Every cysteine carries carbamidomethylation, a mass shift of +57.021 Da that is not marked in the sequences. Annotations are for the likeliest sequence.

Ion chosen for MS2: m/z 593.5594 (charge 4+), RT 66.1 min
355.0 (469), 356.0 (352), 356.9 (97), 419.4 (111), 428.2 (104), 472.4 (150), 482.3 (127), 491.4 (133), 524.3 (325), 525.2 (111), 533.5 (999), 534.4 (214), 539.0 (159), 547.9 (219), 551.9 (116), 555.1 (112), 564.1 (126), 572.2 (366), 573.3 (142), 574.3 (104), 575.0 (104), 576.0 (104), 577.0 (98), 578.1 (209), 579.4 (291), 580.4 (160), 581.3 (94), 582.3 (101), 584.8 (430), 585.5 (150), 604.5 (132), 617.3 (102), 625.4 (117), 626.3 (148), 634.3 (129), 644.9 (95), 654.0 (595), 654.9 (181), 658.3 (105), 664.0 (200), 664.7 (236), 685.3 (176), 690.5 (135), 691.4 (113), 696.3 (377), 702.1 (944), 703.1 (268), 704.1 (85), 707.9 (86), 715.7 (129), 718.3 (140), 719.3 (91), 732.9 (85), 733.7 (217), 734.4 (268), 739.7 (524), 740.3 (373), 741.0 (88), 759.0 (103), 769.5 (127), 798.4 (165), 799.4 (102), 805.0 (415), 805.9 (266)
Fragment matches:
y5+: 617.3
y6+ +T: 718.3
y9++ +PLH: 533.5
y11++ +SD: 634.3
b12++: 654.0
b14++ +PL: 759.0
y18+++ or b13++: 702.1
Peptide call: GPLNNWATHLSDPLHTTILDR
Certainty: probable
PTMs: none; Share of listed intensity explained: 22%; Bonds covered: 5 of 20; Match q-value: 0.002; Observed mass: 2370.208 Da; Order not fixed by the main ion series: G1-L10, S11-D12, P13-L14, T17-R21

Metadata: Proteins were cut into peptides with trypsin. Fragmentation was done with CID. MS2 resolution: low (0.5 m/z tolerance).